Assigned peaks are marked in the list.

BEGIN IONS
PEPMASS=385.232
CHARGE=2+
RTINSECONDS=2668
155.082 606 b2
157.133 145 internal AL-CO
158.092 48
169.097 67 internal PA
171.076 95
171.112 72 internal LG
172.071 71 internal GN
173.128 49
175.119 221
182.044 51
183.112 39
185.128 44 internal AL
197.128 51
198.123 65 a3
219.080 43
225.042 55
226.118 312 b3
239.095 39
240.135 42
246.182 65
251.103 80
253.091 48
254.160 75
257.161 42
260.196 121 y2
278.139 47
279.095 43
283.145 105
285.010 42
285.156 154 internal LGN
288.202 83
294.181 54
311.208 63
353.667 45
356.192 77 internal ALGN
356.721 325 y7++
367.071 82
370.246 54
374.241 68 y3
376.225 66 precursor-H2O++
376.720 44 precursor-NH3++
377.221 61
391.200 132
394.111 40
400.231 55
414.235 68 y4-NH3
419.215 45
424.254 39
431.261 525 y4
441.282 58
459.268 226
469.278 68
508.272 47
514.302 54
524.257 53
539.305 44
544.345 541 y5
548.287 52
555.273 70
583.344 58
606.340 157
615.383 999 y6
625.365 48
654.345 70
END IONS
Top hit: GPALGNLK, 99%
Formula: C34H60N10O10; Calculated mass: 768.4494 Da; Intensity explained: 59%; Cleavages seen: 6 of 7; Source protein: D-lactate dehydrogenase (dld1, O67645); Location: 349-356; Organism: Aquifex aeolicus; Precursor neutral mass: 768.449 Da; Residues whose order the peaks leave open: L7-K8

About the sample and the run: Sample origin: Aquifex aeolicus. Conditions of this sample: strain: VF5; material: cells; medium: SME mineral medium with thiosulfate under H2/CO2; time: late exponential phase; extract: total protein extract (5% SDS), S-Trap digestion. The peptides come from proteins digested with trypsin. Peptides were fragmented with HCD and the spectra were recorded on Q Exactive.